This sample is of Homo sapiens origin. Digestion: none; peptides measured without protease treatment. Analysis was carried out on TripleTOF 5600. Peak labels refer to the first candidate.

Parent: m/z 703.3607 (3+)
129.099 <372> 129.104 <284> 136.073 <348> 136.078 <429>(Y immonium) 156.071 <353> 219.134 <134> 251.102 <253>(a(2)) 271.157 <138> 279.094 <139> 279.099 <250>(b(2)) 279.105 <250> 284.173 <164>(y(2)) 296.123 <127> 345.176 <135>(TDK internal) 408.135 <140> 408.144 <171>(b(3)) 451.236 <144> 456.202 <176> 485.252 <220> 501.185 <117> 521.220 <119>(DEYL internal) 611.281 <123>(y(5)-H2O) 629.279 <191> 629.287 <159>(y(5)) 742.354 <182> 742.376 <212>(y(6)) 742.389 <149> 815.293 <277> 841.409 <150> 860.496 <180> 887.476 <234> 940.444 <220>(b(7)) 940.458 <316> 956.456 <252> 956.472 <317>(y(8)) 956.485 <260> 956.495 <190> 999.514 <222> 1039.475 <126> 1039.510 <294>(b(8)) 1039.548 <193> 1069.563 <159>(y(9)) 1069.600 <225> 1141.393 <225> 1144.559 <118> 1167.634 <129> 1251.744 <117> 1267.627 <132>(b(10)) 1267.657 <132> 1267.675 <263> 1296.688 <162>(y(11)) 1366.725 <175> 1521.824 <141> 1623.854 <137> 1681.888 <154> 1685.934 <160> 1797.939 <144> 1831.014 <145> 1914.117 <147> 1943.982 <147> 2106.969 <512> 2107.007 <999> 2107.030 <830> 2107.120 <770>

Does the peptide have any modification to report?
None.

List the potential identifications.
- YDEYLKQVIDVLETDKH [0.99]

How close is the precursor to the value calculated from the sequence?
We calculate m/z 703.3564, so the error is +6.1 ppm.

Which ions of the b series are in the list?
b2, b3, b7, b8 and b10.

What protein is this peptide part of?
Nucleobindin-2 (NUCB2, P80303), residues 54 to 70.

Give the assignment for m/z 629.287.
The ion at m/z 629.287 is y(5), corresponding to the last 5 residues (ETDKH), charge 1+.